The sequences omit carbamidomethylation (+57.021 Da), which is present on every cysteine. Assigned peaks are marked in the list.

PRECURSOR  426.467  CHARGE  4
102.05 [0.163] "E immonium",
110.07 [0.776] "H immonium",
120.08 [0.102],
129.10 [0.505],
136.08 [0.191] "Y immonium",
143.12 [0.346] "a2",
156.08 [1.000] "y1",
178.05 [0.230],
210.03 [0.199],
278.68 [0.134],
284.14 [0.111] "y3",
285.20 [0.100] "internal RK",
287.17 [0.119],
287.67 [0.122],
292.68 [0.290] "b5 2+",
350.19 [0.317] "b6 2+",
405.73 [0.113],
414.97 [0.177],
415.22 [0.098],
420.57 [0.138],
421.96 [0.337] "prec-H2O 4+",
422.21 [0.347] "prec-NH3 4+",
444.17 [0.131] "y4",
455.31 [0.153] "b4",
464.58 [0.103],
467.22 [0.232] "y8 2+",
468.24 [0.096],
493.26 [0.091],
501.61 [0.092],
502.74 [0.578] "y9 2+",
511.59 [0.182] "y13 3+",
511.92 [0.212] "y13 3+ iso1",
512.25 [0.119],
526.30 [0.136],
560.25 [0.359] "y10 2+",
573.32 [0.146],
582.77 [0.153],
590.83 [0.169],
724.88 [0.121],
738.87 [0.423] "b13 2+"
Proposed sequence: GLRKEDAGRYLCGAH
Certainty: 99%
Modifications: only the fixed ones
Formula: C71H115N25O22S
Bond coverage: 9 of 14
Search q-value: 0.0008
Source protein: Polymeric immunoglobulin receptor (PIGR, P01833)
Taxon: Homo sapiens
Neutral mass: 1701.839 Da

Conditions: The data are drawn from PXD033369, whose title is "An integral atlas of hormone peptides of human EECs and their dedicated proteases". The sample derives from Homo sapiens. Human ileum-derived organoids with doxycycline-inducible NEUROG3 were differentiated into enteroendocrine cells to study prohormone processing. CRISPR-Cas9 knockouts of hormone-processing proteases (PCSK1, PCSK2, PCSK1/PCSK2, CPE, CPB1 and others) were compared with parental and wild-type sibling clones by peptidomics of intracellular lysates and stimulated secretomes, in technical triplicates. Conditions of this sample: genotype: wild type. No protease was added before measurement. The mass spectrometer was Orbitrap Exploris 480.